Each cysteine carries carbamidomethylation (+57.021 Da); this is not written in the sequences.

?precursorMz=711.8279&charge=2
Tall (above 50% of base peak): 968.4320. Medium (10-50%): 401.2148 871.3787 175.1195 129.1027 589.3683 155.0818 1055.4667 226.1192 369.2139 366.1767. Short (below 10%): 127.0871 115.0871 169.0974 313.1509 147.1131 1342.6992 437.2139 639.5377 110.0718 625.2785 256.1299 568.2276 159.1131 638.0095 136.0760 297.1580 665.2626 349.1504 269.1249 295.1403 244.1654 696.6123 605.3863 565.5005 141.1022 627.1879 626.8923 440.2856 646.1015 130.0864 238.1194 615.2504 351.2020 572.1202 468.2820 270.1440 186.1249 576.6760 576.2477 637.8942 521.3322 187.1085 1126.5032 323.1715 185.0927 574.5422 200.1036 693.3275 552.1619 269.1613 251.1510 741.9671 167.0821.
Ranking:
  AAGPASPPEEDPER (99%)
Modifications: none; Monoisotopic mass: 1421.6423 Da; Precursor error: -0.7 ppm; Intensity explained: 60%; Cleavages seen: 7 of 13; Neutral mass: 1421.641 Da
Peak labels: 968.4320 -> y8; 401.2148 -> y3; 871.3787 -> y7; 175.1195 -> y1; 155.0818 -> int(GP); 1055.4667 -> y9; 226.1192 -> int(AGP); 127.0871 -> int(GP-CO); 115.0871 -> a2; 169.0974 -> int(PA); 313.1509 -> int(GPAS); 437.2139 -> b6-H2O; 256.1299 -> int(PAS); 568.2276 -> int(PPEED); 297.1580 -> b4; 141.1022 -> int(PA-CO); 238.1194 -> int(PAS-H2O); 1126.5032 -> y10; 185.0927 -> int(SP); 200.1036 -> b3; 269.1613 -> a4; 167.0821 -> int(SP-H2O)

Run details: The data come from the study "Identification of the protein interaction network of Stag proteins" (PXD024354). The sample derives from Homo sapiens. Sample details: strain: HCT116 RAD21-mAID-mClover OsTIR1; material: chromatin-bound protein immunoprecipitate. The protein sample was treated with trypsin for digestion. Mass spectrometer used: Q Exactive. The peak lists were processed by MaxQuant, which moves fragments of known charge to their 1+ m/z.